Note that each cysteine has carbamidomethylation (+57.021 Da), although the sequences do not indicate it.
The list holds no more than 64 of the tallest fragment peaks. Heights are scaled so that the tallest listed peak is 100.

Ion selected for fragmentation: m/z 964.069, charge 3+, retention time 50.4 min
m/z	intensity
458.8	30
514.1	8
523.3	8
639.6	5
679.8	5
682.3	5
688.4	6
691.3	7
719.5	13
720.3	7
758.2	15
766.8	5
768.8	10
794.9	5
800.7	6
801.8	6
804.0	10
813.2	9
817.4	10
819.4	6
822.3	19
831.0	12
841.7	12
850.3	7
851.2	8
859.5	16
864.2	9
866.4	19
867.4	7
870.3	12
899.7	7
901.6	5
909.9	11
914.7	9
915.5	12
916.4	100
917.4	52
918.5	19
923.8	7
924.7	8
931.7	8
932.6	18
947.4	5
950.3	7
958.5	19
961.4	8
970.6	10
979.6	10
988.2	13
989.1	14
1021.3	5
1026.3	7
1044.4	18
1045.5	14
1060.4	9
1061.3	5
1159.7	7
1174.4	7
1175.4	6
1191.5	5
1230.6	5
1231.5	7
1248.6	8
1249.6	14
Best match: DKEADEEGGENGPADQGFQPQEEEER (99%)
Modified residues: none
Calculated monoisotopic mass: 2889.1809 Da
Identified fragments:
y7(2+): 458.8
b6: 688.4
b15(2+): 758.2
b7: 817.4
y6: 819.4
y7: 916.4
y7 13C: 917.4
b18(2+): 923.8
b19(2+): 988.2
y8-H2O: 1026.3
y8: 1044.4
y8 13C: 1045.5
b10: 1060.4
b10 13C: 1061.3
b11: 1174.4
b11 13C: 1175.4
y9: 1191.5
y10-H2O: 1230.6
y10: 1248.6

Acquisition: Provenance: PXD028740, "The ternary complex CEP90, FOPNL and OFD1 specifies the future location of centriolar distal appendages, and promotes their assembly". Biological source: Homo sapiens. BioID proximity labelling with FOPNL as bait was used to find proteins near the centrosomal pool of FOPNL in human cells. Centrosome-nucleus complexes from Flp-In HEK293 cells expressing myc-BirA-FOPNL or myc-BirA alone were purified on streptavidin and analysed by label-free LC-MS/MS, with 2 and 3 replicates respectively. Conditions of this sample: strain: HEK293 Flp-In T-REx; material: centrosome-nucleus complexes; extract: streptavidin pull-down (BioID). The protein sample was treated with trypsin for digestion. Instrument and fragmentation method: Orbitrap Fusion, CID. Fragment m/z values are accurate only to about 0.5.